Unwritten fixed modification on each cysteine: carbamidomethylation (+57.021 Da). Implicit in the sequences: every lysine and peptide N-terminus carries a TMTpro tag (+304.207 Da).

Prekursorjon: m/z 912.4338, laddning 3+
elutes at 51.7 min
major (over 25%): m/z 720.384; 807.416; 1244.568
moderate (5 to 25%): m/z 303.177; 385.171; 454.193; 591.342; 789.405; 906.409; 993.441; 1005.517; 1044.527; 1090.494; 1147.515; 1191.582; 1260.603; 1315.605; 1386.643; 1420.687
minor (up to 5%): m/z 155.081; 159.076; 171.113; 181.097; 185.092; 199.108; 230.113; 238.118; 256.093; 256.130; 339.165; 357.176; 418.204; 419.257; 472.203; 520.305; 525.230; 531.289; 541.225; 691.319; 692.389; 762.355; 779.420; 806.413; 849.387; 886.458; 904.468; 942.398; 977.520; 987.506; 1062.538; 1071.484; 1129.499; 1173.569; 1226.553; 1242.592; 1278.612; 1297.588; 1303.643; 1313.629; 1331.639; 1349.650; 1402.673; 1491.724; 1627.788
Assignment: NTAESPTGESAAAPGPSGSACLDAGR
Estimated probability: 0.99
Modifications: only the fixed ones | Formula: C104[13C]7H180N32[15N]2O44S | Calculated mass: 2734.2789 Da | Intensity explained: 94% | Cleavages seen: 23 of 25 | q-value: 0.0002
Fragment ions:
y3 303.18
y4 418.20
y5 531.29
y6 691.32
y7 762.36
y8 849.39
y9 906.41
y10 993.44
y11 1090.49
y12 1147.52
y13 1244.57
y14 1315.61
y15 1386.64
b1 419.26
b2 520.31
b3 591.34
b4 720.38
b5 807.42
b6 904.47
b7 1005.52
b8 1062.54
b9 1191.58
b10 1278.61
b11 1349.65
b12 1420.69
b13 1491.72
y12-H2O 1129.50
y13-H2O 1226.55
y14-H2O 1297.59
b5-H2O 789.41
b6-H2O 886.46
b7-H2O 987.51
b8-H2O 1044.53
b9-H2O 1173.57
b10-H2O 1260.60
b11-H2O 1331.64
b12-H2O 1402.67
b15-H2O 1627.79
a4 692.39
a5 779.42
a7 977.52
PG internal 155.08
TG internal 159.08
PT-CO internal 171.11
PT-H2O internal 181.10
SP internal 185.09
PT internal 199.11
SAA internal 230.11
PTG-H2O internal 238.12
PTG internal 256.13
PGPS internal 339.17
LDAG internal 357.18
AESP internal 385.17
PTGES internal 472.20

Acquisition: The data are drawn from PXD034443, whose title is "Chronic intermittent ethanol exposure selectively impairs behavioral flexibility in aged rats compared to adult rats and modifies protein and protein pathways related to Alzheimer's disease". Taxon: Rattus norvegicus. The protease used was trypsin. Spectrometer: Q Exactive HF.